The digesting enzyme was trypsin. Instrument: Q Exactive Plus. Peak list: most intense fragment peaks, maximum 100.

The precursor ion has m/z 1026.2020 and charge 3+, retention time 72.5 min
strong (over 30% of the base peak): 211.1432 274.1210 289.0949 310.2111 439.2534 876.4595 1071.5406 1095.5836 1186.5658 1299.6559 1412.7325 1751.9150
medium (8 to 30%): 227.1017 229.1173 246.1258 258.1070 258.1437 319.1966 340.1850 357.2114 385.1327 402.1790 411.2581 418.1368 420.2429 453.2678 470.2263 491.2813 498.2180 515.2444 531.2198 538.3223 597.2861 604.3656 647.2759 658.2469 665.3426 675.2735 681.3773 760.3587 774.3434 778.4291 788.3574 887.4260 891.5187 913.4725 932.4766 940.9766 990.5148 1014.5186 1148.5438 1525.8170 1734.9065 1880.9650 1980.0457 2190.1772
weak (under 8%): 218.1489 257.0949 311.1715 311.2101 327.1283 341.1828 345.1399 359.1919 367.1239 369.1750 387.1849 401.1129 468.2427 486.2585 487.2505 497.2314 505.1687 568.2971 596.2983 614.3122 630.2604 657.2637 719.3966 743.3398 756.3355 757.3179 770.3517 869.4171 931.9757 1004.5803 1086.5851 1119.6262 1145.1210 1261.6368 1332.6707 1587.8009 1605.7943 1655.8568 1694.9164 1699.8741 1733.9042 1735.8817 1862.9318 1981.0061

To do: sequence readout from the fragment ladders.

The precursor, m/z 1026.2020 with charge state 3+, has neutral mass 3075.584 Da.

We read the y series from the C-terminus, starting from water plus a proton (19.018):
y2 218.1489: +199.1311 = a gap (could be A + K, in either order)
y3 319.1966: +101.0477 = T
y4 420.2429: +101.0463 = T
y5 491.2813: +71.0384 = A
y6 604.3656: +113.0843 = L/I
y7 719.3966: +115.0310 = D
y8 913.4725: +194.0759 = H(+57.02)
y9 1014.5186: +101.0461 = T
y10 1071.5406: +57.0220 = G
y11 1186.5658: +115.0252 = D
y12 1299.6559: +113.0901 = L/I
y13 1412.7325: +113.0766 = L/I
y14 1525.8170: +113.0845 = L/I
y16 1751.9150: +226.0980 = a gap (could be E + P, in either order)
y17 1880.9650: +129.0500 = E
y ion 2190.1772: +309.2122 = a gap, left open
Last y ion to MH+: 886.41 = a gap, left open

The b-ion series, read from the N-terminus, with a start of 1.007 (one proton):
b2 274.1210: +273.1137 = a gap (could be C(+57.02) + L/I, or S + W, in either order)
b3 402.1790: +128.0580 = Q
b4 531.2198: +129.0408 = E
b6 675.2735: +144.0537 = a gap (could be G + S, in either order)
b7 788.3574: +113.0839 = L/I
b8 887.4260: +99.0686 = V

That gives [273.1137 Da]QE[144.0537 Da]LV[309.2122 Da]E[226.0980 Da]LLLDGTH[Carbamidomethyl]DLATT[199.1311 Da]; these steps do not settle the rest. Read L as L or I.

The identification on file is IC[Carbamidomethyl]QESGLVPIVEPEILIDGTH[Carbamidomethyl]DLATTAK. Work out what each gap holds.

273.1137 = IC[Carbamidomethyl] (calculated 273.115)
144.0537 = SG (calculated 144.053)
309.2122 = PIV (calculated 309.205)
226.0980 = PE (calculated 226.095)
199.1311 = AK (calculated 199.132)
Its calculated mass is 3075.580 Da, and the precursor gives 3075.584.

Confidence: probable, 85%
Assigned peaks: y2 = 218.1489, y3 = 319.1966, y4 = 420.2429, y5 = 491.2813, y6 = 604.3656, y7 = 719.3966, y8 = 913.4725, y9 = 1014.5186, y10 = 1071.5406, y11 = 1186.5658, y12 = 1299.6559, y13 = 1412.7325, y14 = 1525.8170, y16 = 1751.9150, y16(2+) = 876.4595, y17 = 1880.9650, y17(2+) = 940.9766, y18(2+) = 990.5148, y20 = 2190.1772, y20(2+) = 1095.5836, y21(2+) = 1145.1210, b2 = 274.1210, b3 = 402.1790, b4 = 531.2198, b6 = 675.2735, b7 = 788.3574, b8 = 887.4260, y16-H2O = 1733.9042, y17-H2O = 1862.9318, y17-H2O(2+) = 931.9757, y20-H2O(2+) = 1086.5851, b6-H2O = 657.2637, b6-NH3 = 658.2469, b7-H2O = 770.3517, b8-H2O = 869.4171, a2 = 246.1258, a6 = 647.2759, a7 = 760.3587, internal-PI = 211.1432, internal-EP = 227.1017, internal-VE = 229.1173, internal-QE = 258.1070, internal-SGL = 258.1437, internal-C[Carbamidomethyl]Q = 289.0949, internal-LVP = 310.2111, internal-QES-H2O = 327.1283, internal-PEI = 340.1850, internal-QES = 345.1399, internal-SGLV = 357.2114, internal-ESGL = 387.1849, internal-C[Carbamidomethyl]QE = 418.1368, internal-PIVE = 439.2534, internal-PEIL = 453.2678, internal-C[Carbamidomethyl]QES = 505.1687, internal-PEILID = 681.3773, y17-H2O(2+) isotope = 932.4766, y16-H2O isotope = 1734.9065